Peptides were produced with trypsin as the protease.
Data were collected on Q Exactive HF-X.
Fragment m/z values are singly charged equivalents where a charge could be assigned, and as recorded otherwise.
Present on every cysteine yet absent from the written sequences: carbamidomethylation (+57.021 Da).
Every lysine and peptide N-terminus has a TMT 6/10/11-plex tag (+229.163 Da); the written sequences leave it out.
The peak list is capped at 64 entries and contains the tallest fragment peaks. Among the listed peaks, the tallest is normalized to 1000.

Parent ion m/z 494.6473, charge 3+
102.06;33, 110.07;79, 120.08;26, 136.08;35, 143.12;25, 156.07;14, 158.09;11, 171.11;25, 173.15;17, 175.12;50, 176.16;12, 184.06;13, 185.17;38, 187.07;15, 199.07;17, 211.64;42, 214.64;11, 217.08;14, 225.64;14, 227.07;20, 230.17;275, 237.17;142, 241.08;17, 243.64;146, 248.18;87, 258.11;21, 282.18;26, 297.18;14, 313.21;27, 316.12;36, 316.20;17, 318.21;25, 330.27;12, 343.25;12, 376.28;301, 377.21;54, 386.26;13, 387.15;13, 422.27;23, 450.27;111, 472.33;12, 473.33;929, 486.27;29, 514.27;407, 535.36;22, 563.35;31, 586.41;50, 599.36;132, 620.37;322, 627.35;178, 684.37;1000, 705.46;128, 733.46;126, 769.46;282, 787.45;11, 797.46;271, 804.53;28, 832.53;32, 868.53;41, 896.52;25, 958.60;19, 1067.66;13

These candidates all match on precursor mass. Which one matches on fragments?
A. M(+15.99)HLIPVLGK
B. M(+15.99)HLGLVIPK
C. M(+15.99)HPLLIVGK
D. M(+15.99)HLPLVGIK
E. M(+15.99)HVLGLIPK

Final answer: B, M(+15.99)HLGLVIPK.

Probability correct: 99%
Marked peaks: 376.28 = y1, 473.33 = y2, 237.17 = y2++, 586.41 = y3, 377.21 = b1, 514.27 = b2, 627.35 = b3, 684.37 = b4, 797.46 = b5, 896.52 = b6, 450.27 = b2-CH4SO, 563.35 = b3-CH4SO, 620.37 = b4-CH4SO, 733.46 = b5-CH4SO, 832.53 = b6-CH4SO, 486.27 = a2, 599.36 = a3, 769.46 = a5, 868.53 = a6, 143.12 = internal LG-CO, 171.11 = internal LG, 110.07 = imm H, 230.17 = intact tag